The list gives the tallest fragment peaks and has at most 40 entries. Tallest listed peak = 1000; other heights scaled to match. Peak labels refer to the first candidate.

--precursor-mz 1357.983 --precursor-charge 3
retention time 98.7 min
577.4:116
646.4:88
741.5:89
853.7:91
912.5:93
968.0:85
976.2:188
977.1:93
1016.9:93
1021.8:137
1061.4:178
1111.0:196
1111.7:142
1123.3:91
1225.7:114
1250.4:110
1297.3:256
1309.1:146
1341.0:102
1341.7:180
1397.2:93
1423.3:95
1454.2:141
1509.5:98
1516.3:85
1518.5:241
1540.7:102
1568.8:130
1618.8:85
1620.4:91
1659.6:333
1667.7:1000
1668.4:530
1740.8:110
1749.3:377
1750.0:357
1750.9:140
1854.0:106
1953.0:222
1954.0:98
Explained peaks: {"1021.8": "y10", "1854.0": "y18", "976.2": "y19++", "1061.4": "y21++", "1111.0": "y22++", "1618.8": "y32++", "1111.7": "y33+++", "577.4": "b4"}
Plausible peptides:
* YYNK[Label:13C(6)15N(2)]YPTTQIEASGLDVGLPEGQMGNSEVGHMNIGAGR[Label:13C(6)15N(4)] (60%)

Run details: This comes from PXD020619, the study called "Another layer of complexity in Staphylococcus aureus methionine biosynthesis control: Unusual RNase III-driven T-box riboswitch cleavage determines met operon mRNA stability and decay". The sample was sourced from Staphylococcus aureus subsp. aureus str. Newman. Digestion of the proteins employed trypsin. Dissociation method: CID. Fragment masses are of low resolution, good to about 0.5 m/z.